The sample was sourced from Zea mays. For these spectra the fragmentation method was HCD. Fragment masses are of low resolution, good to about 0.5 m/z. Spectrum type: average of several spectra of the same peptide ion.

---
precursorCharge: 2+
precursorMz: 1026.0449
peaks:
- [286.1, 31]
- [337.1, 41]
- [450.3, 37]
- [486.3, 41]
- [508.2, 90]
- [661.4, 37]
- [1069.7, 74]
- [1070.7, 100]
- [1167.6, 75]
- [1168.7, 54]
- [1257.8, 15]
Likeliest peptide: TPSSLPLSTPPPIAAIPS[Phospho]PK
Est. probability: 0.90
Chemical formula: C91H152N21O30P
Calculated mass: 2050.0752 Da
Explained intensity: 81%
Identified fragments:
- 1070.7: y10
- 508.2: y4
- 1167.6: y11
- 1069.7: y11-H3PO4
- 1168.7: y11 M+1
- 486.3: b5
- 286.1: b3
- 1257.8: y13-H3PO4